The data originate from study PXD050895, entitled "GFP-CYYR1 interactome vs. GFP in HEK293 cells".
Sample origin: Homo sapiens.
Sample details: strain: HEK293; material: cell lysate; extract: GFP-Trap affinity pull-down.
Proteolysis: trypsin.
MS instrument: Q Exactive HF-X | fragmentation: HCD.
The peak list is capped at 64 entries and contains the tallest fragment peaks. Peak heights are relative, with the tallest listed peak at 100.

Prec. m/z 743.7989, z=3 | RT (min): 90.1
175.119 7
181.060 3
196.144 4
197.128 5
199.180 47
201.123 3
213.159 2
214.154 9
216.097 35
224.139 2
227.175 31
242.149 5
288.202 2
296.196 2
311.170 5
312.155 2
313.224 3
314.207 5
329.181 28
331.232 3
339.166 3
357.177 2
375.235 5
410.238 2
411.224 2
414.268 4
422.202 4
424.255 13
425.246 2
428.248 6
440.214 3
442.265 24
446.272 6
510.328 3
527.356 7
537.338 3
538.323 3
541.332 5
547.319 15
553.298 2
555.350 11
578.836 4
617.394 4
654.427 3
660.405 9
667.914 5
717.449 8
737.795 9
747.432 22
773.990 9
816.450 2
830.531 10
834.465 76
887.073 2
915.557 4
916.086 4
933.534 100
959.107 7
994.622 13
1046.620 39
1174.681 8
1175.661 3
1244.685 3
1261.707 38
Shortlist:
#1 QLASGLLLVTGPLVLNRVPLR, 90%
Elemental formula: C102H181N29O26 | Matched intensity: 14% | From protein: Large ribosomal subunit protein eL6 (RPL6, Q02878) | Residues: 167-187 | Stretches of unproven order: Q1-L2, S4-G5, G11-P19
Identified fragments: 994.622 = y19^2, 830.531 = y15^2, 773.990 = y14^2, 737.795 = parent-H2O^3, 214.154 = a2, 717.449 = y13^2, 959.107 = y18^2, 175.119 = y1, 242.149 = b2, 667.914 = y12^2, 617.394 = y11^2, 440.214 = b5-NH3, 553.298 = b6-NH3, 224.139 = b2-H2O, 887.073 = y16^2, 288.202 = y2
Probably co-isolated: LISQIVSSITASLR [z=2] - 227.175 = b2, 314.207 = b3, 375.235 = y3, 442.265 = b4, 446.272 = y4, 547.319 = y5, 555.350 = b5, 660.405 = y6, 747.432 = y7, 834.465 = y8, 933.534 = y9, 1046.620 = y10, 1174.681 = y11, 1261.707 = y12